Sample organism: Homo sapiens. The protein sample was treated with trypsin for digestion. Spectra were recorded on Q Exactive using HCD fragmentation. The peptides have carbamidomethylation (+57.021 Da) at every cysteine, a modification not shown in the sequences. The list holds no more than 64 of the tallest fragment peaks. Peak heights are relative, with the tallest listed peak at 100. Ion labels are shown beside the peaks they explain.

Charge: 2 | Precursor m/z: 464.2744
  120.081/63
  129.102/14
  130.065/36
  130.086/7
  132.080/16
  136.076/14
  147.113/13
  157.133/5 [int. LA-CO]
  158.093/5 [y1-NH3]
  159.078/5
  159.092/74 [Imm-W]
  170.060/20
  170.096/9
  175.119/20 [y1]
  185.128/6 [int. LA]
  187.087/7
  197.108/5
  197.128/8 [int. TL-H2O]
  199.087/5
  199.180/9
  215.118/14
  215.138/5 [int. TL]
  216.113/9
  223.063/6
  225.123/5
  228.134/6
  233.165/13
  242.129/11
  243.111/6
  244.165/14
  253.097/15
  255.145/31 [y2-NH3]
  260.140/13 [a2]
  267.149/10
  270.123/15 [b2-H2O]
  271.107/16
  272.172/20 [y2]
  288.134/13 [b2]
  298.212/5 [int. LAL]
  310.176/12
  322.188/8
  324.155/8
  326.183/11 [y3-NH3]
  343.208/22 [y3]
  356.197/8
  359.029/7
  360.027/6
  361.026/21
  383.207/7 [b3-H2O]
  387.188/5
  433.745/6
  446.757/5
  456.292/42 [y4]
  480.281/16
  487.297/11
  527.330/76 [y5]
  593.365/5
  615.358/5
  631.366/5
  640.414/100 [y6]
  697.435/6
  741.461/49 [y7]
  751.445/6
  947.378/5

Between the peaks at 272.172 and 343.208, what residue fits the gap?
Difference 71.036, in line with alanine (A) (residue mass 71.037).

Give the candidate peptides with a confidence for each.
WTLALAPR - 0.99

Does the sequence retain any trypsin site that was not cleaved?
None were missed.

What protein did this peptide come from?
Metal transporter CNNM3 (CNNM3, Q8NE01), residues 247 to 254.